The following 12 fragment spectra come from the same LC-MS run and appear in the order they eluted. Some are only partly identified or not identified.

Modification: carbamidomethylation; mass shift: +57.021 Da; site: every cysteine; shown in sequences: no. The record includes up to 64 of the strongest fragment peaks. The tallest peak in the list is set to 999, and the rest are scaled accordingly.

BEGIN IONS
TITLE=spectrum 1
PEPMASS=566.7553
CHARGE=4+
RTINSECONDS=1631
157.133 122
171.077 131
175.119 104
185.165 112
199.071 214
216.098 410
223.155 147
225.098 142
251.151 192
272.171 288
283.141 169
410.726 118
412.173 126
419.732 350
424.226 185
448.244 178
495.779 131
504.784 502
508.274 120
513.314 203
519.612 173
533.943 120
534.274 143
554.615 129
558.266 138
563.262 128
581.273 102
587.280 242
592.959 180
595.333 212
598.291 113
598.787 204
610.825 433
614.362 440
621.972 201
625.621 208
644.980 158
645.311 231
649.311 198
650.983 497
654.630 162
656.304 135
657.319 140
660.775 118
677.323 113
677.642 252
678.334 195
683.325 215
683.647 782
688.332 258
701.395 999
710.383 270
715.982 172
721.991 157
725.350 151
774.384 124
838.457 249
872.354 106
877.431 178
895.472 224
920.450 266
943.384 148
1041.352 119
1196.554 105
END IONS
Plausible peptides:
1) TNSSDSERS(ph)PDLGHSTQIPR, tentative
2) TNSS(ph)DSERSPDLGHSTQIPR, speculative
3) TNSSDS(ph)ERSPDLGHSTQIPR, speculative
4) TNS(ph)SDSERSPDLGHSTQIPR, speculative
Ion assignments under the best match: y1 = 175.119; y2 = 272.171; y4 = 513.314; y5 = 614.362; y6 = 701.395; y7 = 838.457; y7 2+ = 419.732; y8 = 895.472; y8 2+ = 448.244; y9 2+ = 504.784; y11 2+ = 610.825; y14 3+ = 558.266; y15 3+ = 587.280; y16 3+ = 625.621; y17 3+ = 654.630; y18 3+ = 683.647; b2 = 216.098; y7-H2O 2+ = 410.726; y9-H2O 2+ = 495.779; b2-NH3 = 199.071; HS internal = 225.098

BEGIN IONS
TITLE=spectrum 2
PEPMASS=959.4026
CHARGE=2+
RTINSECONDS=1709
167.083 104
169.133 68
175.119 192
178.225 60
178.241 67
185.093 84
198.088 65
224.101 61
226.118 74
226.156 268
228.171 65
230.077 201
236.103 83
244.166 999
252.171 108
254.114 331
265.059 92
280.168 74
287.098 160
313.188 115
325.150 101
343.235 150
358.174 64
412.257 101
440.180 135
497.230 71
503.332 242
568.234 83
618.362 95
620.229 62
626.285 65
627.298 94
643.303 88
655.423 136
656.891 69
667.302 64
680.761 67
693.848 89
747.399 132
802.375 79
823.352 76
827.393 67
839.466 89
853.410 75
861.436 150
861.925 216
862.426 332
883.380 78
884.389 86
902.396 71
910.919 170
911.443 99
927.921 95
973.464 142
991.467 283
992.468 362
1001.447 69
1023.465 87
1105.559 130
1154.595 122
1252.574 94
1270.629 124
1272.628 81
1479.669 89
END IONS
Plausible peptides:
1) S(ph)PSADQSLDDS(ph)PSKVPK, good
2) SPS(ph)ADQSLDDS(ph)PSKVPK, speculative
Ion assignments under the best match: y2 = 244.166; y3 = 343.235; y6 = 655.423; y11 = 1252.574; b2 = 265.059; y2-H2O = 226.156; y8-H3PO4 = 839.466; y11-H3PO4 = 1154.595; b2-H3PO4 = 167.083; b3-H3PO4 = 254.114; b4-H3PO4 = 325.150; b5-H3PO4 = 440.180; b6-H3PO4 = 568.234; b9-H3PO4 = 883.380; PSK internal = 313.188; PSKV internal = 412.257; b9-H3PO4 isotope = 884.389

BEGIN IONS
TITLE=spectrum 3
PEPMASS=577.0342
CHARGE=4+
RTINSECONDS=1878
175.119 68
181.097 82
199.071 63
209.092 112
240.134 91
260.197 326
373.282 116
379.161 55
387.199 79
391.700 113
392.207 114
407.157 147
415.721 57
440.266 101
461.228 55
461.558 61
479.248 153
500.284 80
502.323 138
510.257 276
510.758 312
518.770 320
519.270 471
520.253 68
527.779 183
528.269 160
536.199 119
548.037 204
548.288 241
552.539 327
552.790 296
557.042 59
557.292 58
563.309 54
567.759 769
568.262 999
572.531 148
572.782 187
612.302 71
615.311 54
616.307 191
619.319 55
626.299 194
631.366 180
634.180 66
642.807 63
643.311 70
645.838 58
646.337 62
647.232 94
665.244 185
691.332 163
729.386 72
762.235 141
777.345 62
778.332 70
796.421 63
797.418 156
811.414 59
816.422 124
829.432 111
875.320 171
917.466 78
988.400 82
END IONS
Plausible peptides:
1) TRS(ph)LPDRTPFHTSLHSGTSK, speculative
2) T(ph)RSLPDRTPFHTSLHSGTSK, speculative
3) TRSLPDRT(ph)PFHTSLHSGTSK, speculative
Ion assignments under the best match: y4 = 392.207; y5 = 479.248; y6 = 616.307; y7 = 729.386; y8 = 816.422; y9 = 917.466; y14 3+ = 519.270; b10 2+ = 626.299; b18 3+ = 691.332; y5-H2O = 461.228; y10-H2O 2+ = 518.770; b4-H3PO4 = 440.266; b11-H3PO4 2+ = 645.838; b14-H3PO4 2+ = 796.421; precursor-H3PO4 4+ = 552.539; precursor-H2O 4+ = 572.531; precursor-NH3 4+ = 572.782; precursor-H3PO4 4+ isotope = 552.790; b11-H3PO4 2+ isotope = 646.337

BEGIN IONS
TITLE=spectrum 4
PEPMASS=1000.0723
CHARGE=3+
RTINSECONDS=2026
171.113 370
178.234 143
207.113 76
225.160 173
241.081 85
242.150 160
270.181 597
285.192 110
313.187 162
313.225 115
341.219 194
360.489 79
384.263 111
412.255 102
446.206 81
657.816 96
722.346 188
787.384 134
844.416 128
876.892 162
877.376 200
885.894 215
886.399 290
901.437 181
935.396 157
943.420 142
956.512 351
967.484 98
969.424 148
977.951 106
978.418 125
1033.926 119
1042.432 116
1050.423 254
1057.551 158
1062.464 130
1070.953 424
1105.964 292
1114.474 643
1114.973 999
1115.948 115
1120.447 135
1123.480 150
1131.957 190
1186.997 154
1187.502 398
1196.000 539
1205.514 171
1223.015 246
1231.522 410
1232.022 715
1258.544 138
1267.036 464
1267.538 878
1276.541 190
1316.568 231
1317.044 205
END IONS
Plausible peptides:
1) GLVAAY(ph)SGESDS(ph)EEEQERGGPEREEK, tentative
2) GLVAAYS(ph)GESDS(ph)EEEQERGGPEREEK, speculative
3) GLVAAYSGES(ph)DS(ph)EEEQERGGPEREEK, speculative
Ion assignments under the best match: y7 = 844.416; y8 = 901.437; y12 2+ = 722.346; b2 = 171.113; b3 = 270.181; b4 = 341.219; b5 = 412.255; y15-H3PO4 2+ = 885.894; y20-H3PO4 2+ = 1123.480; a4 = 313.225; a5 = 384.263; VAA internal = 242.150; y15-H3PO4 2+ isotope = 886.399

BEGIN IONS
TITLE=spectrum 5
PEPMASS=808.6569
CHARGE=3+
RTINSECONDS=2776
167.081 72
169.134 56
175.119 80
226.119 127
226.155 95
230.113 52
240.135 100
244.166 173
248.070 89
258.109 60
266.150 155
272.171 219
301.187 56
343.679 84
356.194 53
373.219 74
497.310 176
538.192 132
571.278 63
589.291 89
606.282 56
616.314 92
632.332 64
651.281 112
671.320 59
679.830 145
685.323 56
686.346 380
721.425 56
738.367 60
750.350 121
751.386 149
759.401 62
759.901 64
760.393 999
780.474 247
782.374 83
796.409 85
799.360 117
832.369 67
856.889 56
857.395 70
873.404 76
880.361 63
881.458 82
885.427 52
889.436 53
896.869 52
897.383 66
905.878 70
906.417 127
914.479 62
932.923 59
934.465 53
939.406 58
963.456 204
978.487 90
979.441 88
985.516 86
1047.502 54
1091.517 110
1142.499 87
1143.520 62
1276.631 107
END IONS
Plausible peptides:
1) SCDELS(ph)PVS(ph)PTQGGYPSEPTR, fair
2) SCDELS(ph)PVSPT(ph)QGGYPSEPTR, speculative
Ion assignments under the best match: y1 = 175.119; y3 = 373.219; y5 = 589.291; y6 = 686.346; y6 2+ = 343.679; y8 = 906.417; y9 = 963.456; y10 = 1091.517; b2 = 248.070; y3-NH3 = 356.194; y5-H2O = 571.278; y7-NH3 = 832.369; y13-H3PO4 2+ = 679.830

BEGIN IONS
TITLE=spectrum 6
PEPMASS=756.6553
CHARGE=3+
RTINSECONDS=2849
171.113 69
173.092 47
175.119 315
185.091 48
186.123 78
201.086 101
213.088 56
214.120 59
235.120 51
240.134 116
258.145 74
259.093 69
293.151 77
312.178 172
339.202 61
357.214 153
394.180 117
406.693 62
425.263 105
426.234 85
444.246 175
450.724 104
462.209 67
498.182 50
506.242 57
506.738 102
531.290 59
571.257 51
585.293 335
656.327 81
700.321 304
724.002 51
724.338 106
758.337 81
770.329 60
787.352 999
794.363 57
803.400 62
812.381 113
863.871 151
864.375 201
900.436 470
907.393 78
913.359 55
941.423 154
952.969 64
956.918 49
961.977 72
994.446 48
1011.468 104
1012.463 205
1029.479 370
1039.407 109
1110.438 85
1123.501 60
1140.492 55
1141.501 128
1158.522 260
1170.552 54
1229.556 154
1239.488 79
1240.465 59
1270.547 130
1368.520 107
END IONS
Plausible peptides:
1) KEVSPDS(ph)SEAEELSDCLHR, tentative
2) KEVSPDSS(ph)EAEELSDCLHR, tentative
Ion assignments under the best match: y1 = 175.119; y2 = 312.178; y3 = 425.263; y4 = 585.293; y4 2+ = 293.151; y5 = 700.321; y6 = 787.352; y6 2+ = 394.180; y7 = 900.436; y7 2+ = 450.724; y8 = 1029.479; y9 = 1158.522; y10 = 1229.556; b2 = 258.145; b3 = 357.214; b4 = 444.246; b6 = 656.327; b9 = 1039.407; b10 = 1110.438; b11 = 1239.488; b12 = 1368.520; y6-NH3 = 770.329; y8-H2O = 1011.468; y8-H2O 2+ = 506.242; y15-H3PO4 2+ = 863.871; y16-H3PO4 2+ = 907.393; y17-H3PO4 2+ = 956.918; b2-H2O = 240.134; b3-H2O = 339.202; b4-H2O = 426.234; b8-H3PO4 = 812.381; b8-H3PO4 2+ = 406.693; b9-H3PO4 = 941.423; b10-H3PO4 = 1012.463; b10-H3PO4 2+ = 506.738; b11-H3PO4 = 1141.501; b11-H3PO4 2+ = 571.257; b12-H3PO4 = 1270.547; precursor-H3PO4 3+ = 724.002; EA-CO internal = 173.092; SP internal = 185.091; EA internal = 201.086; PD internal = 213.088; EE internal = 259.093; precursor-H3PO4 3+ isotope = 724.338; y15-H3PO4 2+ isotope = 864.375

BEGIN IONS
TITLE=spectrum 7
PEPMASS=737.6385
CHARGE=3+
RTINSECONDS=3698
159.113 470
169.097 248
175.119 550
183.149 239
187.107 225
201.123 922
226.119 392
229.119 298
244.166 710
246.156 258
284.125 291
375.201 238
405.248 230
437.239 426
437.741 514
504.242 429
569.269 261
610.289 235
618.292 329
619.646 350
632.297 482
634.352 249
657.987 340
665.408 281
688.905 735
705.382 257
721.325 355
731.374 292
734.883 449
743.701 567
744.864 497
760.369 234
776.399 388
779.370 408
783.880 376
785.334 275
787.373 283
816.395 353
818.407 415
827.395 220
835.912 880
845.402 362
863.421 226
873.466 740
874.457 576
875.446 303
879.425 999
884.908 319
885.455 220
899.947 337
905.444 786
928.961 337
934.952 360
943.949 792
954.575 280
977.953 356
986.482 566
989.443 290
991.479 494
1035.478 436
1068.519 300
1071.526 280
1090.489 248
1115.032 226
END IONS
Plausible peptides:
1) SVAS(ph)NQSEMEYSSLQDMPK, tentative
2) S(ph)VASNQSEMEYSSLQDMPK, speculative
3) SVASNQS(ph)EMEYSSLQDMPK, speculative
Ion assignments under the best match: y2 = 244.166; y3 = 375.201; y5 = 618.292; y6 = 731.374; y7 = 818.407; y8 = 905.444; y9 = 1068.519; b2 = 187.107; b2-H2O = 169.097; b6-H3PO4 = 569.269; b8-H3PO4 = 785.334; a2 = 159.113
Likely also present: LKYPLEEFTTDNQQEEAR (3+), giving y1 = 175.119; y2 = 246.156; b3 = 405.248; y4 = 504.242; y5 = 632.297; b7 = 873.466

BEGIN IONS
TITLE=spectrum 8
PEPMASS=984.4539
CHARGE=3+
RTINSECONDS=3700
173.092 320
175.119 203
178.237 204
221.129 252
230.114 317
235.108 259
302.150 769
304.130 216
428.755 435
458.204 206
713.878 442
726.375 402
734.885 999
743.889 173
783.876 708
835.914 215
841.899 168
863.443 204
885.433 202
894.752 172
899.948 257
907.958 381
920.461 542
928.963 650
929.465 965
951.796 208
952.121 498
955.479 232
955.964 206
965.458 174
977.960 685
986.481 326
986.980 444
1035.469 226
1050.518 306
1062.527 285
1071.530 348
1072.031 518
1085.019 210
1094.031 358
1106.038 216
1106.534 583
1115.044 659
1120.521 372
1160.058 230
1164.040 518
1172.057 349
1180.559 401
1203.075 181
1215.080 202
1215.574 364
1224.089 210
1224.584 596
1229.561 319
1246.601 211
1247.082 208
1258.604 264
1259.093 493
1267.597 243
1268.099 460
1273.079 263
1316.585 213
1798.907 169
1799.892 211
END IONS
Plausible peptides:
1) ATFSSMSGLDSVSDSGEGRGS(ph)PLREVSR, fair
2) ATFSSMSGLDSVSDS(ph)GEGRGSPLREVSR, speculative
Ion assignments under the best match: y1 = 175.119; y7 2+ = 428.755; y14 2+ = 783.876; y18 2+ = 977.960; y19 2+ = 1035.469; y21 2+ = 1120.521; y22 2+ = 1164.040; y23 2+ = 1229.561; y24 2+ = 1273.079; y25 2+ = 1316.585; b2 = 173.092; y9-H2O = 1062.527; y14-H3PO4 2+ = 734.885; y16-H3PO4 2+ = 835.914; y18-H3PO4 2+ = 928.963; y19-H3PO4 2+ = 986.481; y21-H3PO4 2+ = 1071.530; y22-H3PO4 2+ = 1115.044; y23-H3PO4 2+ = 1180.559; y24-H3PO4 2+ = 1224.089; y25-H3PO4 2+ = 1267.597; b3-H2O = 302.150; b25-H3PO4 2+ = 1247.082; precursor-H3PO4 3+ = 951.796; FS internal = 235.108; y18-H3PO4 2+ isotope = 929.465; y19-H3PO4 2+ isotope = 986.980; y21-H3PO4 2+ isotope = 1072.031; y24-H3PO4 2+ isotope = 1224.584; y25-H3PO4 2+ isotope = 1268.099

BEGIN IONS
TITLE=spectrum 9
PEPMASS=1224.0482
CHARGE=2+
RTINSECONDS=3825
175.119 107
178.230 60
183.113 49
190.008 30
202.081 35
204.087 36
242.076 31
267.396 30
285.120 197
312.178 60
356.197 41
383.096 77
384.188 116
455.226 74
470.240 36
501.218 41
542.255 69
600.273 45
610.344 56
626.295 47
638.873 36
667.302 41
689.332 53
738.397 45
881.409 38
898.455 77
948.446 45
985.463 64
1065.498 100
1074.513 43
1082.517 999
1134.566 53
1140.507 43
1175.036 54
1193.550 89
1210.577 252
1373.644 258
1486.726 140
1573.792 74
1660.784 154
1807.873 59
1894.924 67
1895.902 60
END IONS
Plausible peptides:
1) SNT(ph)VASFSSLYQPSCQGQLHR, good
Ion assignments: y1 = 175.119; y2 = 312.178; y5 = 610.344; y6 = 738.397; y8 = 985.463; y9 = 1082.517; y10 = 1210.577; y11 = 1373.644; y12 = 1486.726; y14 = 1660.784; y15 = 1807.873; b2 = 202.081; b3 = 383.096; y7-NH3 = 881.409; y9-NH3 = 1065.498; y10-NH3 = 1193.550; y19-H3PO4 2+ = 1074.513; b3-H3PO4 = 285.120; b4-H3PO4 = 384.188; b5-H3PO4 = 455.226; b6-H3PO4 = 542.255; b7-H3PO4 = 689.332

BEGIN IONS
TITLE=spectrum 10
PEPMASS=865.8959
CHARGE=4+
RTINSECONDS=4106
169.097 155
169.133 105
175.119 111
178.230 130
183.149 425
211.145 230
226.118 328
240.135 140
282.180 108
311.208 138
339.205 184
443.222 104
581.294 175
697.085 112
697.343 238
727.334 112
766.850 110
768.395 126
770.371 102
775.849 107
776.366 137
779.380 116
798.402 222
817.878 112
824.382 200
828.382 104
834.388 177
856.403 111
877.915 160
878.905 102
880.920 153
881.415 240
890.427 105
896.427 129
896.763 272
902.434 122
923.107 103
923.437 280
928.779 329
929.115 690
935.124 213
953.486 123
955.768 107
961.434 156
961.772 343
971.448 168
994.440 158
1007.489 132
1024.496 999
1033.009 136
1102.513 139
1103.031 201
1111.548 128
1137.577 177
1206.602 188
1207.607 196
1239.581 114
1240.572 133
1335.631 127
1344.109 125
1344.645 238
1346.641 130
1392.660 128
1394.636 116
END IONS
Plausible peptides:
1) AAAGPLPPIS(ph)ADTRDQFGSSHS(ph)LPEVQQHMR, speculative
2) AAAGPLPPISADTRDQFGS(ph)SHS(ph)LPEVQQHMR, speculative
3) AAAGPLPPISADTRDQFGSS(ph)HS(ph)LPEVQQHMR, speculative
4) AAAGPLPPISADT(ph)RDQFGSSHS(ph)LPEVQQHMR, speculative
Ion assignments under the best match: y1 = 175.119; y3 = 443.222; y6 = 798.402; y8 = 1024.496; y9 = 1137.577; b18 2+ = 923.437; y8-NH3 = 1007.489; y10-H3PO4 = 1206.602; y19-H3PO4 2+ = 1111.548; y10-H3PO4 isotope = 1207.607

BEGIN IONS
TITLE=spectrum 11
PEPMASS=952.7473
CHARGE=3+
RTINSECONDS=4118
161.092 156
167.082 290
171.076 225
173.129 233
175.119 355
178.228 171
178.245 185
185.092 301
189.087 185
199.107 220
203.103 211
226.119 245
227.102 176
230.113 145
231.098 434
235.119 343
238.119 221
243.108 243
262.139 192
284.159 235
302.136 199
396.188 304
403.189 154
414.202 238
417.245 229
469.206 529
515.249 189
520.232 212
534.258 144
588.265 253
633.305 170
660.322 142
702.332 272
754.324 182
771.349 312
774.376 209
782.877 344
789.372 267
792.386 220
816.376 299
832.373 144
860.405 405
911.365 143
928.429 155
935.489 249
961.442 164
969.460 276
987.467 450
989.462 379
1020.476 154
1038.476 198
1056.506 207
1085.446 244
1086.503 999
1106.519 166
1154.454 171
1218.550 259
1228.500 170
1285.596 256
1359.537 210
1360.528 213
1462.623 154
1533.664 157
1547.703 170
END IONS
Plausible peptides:
1) TEATQGLDYVPSAGTIS(ph)PTSS(ph)LEEDK, fair
2) TEATQGLDYVPSAGTIS(ph)PTS(ph)SLEEDK, speculative
Ion assignments under the best match: y2 = 262.139; y4 = 520.232; y5 = 633.305; y9 = 1085.446; b2 = 231.098; b3 = 302.136; b4 = 403.189; b6 = 588.265; b8 = 816.376; y6-H3PO4 = 702.332; y7-H3PO4 = 789.372; y9-H3PO4 = 987.467; y10-H3PO4 = 1154.454; b9-H2O = 961.442; a2 = 203.103; AGT internal = 230.113; VPS internal = 284.159; QGLD internal = 414.202

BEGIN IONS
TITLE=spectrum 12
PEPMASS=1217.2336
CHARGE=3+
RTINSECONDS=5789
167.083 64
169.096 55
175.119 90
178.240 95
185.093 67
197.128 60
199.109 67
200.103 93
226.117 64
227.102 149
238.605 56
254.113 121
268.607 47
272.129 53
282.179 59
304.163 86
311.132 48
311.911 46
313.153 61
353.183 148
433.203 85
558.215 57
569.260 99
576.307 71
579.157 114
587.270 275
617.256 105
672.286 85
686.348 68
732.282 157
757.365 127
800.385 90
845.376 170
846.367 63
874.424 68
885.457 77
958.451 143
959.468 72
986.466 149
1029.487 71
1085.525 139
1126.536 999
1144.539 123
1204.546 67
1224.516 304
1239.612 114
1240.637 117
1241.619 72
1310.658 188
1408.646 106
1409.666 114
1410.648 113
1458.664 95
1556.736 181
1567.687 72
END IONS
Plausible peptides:
1) AQEDDLKWVEENVPSSVTDVALPALLDS(ph)DEER, firm
Ion assignments: y1 = 175.119; y2 = 304.163; y3 = 433.203; y10 = 1224.516; y12 = 1408.646; b2 = 200.103; b6 = 672.286; b7 = 800.385; b8 = 986.466; b9 = 1085.525; b13 = 1556.736; y5-H3PO4 = 617.256; y6-H3PO4 = 732.282; y7-H3PO4 = 845.376; y8-H3PO4 = 958.451; y9-H3PO4 = 1029.487; y10-H3PO4 = 1126.536; y11-H3PO4 = 1239.612; y12-H3PO4 = 1310.658; b3-H2O = 311.132; PS-H2O internal = 167.083; PA internal = 169.096; PS internal = 185.093; VP internal = 197.128; PSSVTD internal = 587.270

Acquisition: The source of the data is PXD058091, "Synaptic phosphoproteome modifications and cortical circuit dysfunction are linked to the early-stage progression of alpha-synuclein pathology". The sample analysed here came from Mus musculus. Sample conditions: strain: C57; material: sensorimotor cortex homogenate; treatment: monomeric alpha-synuclein (control); time: 3 months post-injection; extract: phosphopeptide enrichment (PolyMAC). enzyme=trypsin. Instrument used: Orbitrap Fusion Lumos. Fragmentation used: HCD.